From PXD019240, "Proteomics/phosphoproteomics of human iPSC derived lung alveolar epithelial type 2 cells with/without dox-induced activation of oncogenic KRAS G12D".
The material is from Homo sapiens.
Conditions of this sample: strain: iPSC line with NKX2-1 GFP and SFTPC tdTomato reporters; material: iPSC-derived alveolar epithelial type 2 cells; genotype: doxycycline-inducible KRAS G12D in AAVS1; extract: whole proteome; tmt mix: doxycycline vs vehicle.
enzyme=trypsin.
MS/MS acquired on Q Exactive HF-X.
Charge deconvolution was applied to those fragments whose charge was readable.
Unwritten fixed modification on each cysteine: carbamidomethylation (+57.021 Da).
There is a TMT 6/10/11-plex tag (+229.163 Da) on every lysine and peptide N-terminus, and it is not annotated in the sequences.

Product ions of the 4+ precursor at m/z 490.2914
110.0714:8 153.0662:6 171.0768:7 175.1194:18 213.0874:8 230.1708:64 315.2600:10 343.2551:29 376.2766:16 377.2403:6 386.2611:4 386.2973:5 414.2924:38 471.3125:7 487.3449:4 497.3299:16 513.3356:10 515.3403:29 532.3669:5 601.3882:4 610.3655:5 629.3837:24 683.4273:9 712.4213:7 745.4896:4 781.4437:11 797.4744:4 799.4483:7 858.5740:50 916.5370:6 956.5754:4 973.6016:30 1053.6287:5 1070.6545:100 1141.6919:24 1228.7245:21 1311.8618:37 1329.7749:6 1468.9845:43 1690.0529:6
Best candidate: LATNTSAPDLKNVR
ID confidence: 99%
Close rivals: none
Mods: only the fixed ones | Elemental formula: C79[13C]8H150N22[15N]2O26 | Mass error: +0.1 ppm | Intensity explained: 75% | Cleavages seen: 11 of 13 | From protein: Microtubule-associated protein 4 (MAP4, P27816) | Position in protein: 923-936 | Measured neutral mass: 1957.136 Da | Residues the ladder does not order: K11-V13
Fragment ions:
175.1194  y1
745.4896  y4
858.5740  y5
973.6016  y6
1070.6545  y7
1141.6919  y8
1228.7245  y9
1329.7749  y10
343.2551  b1
414.2924  b2
515.3403  b3
629.3837  b4
956.5754  y6-NH3
1053.6287  y7-NH3
497.3299  b3-H2O
712.4213  b5-H2O
799.4483  b6-H2O
315.2600  a1
386.2973  a2
487.3449  a3
601.3882  a4
213.0874  int. PD
683.4273  int. PDLK
797.4744  int. PDLKN
230.1708  cleaved tag